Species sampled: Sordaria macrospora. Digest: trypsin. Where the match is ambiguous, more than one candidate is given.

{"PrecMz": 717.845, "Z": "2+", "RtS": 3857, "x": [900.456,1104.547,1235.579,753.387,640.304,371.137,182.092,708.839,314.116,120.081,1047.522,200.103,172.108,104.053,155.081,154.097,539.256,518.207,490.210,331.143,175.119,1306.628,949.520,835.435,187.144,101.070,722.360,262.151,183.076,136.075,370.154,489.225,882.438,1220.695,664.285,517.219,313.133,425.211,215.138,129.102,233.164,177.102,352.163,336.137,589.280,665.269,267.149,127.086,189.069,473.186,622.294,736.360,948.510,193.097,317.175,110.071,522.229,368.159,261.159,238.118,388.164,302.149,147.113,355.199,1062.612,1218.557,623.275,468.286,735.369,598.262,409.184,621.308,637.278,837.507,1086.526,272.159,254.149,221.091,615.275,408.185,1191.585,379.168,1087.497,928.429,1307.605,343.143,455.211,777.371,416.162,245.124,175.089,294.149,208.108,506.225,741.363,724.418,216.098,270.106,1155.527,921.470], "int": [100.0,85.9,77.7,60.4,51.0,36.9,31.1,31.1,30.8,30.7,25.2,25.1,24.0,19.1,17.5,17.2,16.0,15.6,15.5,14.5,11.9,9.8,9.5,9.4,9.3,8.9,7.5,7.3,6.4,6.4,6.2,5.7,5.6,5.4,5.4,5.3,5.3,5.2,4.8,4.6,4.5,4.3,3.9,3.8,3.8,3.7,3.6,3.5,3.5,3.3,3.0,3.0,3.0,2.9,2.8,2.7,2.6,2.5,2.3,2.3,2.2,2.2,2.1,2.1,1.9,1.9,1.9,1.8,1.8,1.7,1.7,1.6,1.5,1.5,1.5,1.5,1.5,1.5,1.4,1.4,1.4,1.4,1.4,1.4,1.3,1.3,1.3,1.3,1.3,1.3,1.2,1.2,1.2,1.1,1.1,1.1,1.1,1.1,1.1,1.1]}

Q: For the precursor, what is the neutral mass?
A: The value is 1433.675 Da, the product of (m/z − 1.00728) and 2.

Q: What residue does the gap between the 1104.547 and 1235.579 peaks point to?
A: Between the peaks lies a gap of 131.032, matching methionine (M), for which the residue mass is 131.040.

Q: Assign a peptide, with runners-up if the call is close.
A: {"QAMGFFLTNYSR": "near certain, 99%"}

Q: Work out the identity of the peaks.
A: y7 (900.46); y9 (1104.55); y10 (1235.58); y6 (753.39); y5 (640.30); b4-NH3 (371.14); b2-H2O (182.09); precursor-H2O++ (708.84); b3-NH3 (314.12); Imm-F (120.08); y8 (1047.52); b2 (200.10); a2 (172.11); Imm-M (104.05); y4 (539.26); b5-NH3 (518.21); b3 (331.14); y1 (175.12); y11 (1306.63); a1 (101.07); y2 (262.15); b2-NH3 (183.08); Imm-Y (136.08); b4-H2O (370.15); y7-H2O (882.44); b6-H2O (664.29); b5-H2O (517.22); b3-H2O (313.13); y3 (425.21); FL-CO internal (233.16); GFF internal (352.16); MGF internal (336.14); b6-NH3 (665.27); MG internal (189.07); y5-H2O (622.29); y6-NH3 (736.36); y4-NH3 (522.23); FL internal (261.16); b4 (388.16); y10-NH3 (1218.56); y5-NH3 (623.28); y9-H2O (1086.53); y3-NH3 (408.19); b7-H2O (777.37); y2-NH3 (245.12); TN internal (216.10); b10-H2O (1155.53)
Likely also present: TLGTLIITNGQFR, 2+, precursor 717.41. Ions: b2 (215.14); b3 (272.16); y5 (621.31); y6 (722.36); y7 (835.44)